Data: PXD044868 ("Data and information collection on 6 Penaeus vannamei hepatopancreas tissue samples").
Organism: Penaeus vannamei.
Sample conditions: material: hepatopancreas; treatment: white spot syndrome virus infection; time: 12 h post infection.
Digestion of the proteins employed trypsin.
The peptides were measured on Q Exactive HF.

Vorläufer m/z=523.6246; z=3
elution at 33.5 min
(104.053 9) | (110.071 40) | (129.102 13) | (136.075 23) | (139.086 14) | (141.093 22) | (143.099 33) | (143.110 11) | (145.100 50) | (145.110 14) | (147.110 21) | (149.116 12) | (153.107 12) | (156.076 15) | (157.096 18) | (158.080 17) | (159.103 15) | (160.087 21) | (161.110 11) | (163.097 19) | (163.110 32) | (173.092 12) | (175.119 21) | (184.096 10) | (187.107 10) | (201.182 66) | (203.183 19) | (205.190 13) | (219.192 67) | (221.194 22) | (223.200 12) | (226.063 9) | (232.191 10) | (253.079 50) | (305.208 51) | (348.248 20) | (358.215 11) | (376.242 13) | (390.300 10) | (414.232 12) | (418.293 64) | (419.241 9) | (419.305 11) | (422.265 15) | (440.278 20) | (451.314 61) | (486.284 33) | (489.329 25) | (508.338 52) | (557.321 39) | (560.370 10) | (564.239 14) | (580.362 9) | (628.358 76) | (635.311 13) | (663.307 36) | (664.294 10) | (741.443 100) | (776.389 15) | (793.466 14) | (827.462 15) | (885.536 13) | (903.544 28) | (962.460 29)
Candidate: RDEYVLADVGK[iTRAQ8plex]
Assignment confidence: 0.99
Modifications: an iTRAQ 8-plex tag on K11
Formula: C62[13C]7H113N18[15N]O22
Intensity explained: 16%
Backbone bonds with an ion: 6 of 10
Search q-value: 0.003
Measured neutral mass: 1567.852 Da
Peak identities:
451.31	y1
508.34	y2
793.47	y5
564.24	b4
663.31	b5
776.39	b6
962.46	b8
635.31	a5
136.08	Y immonium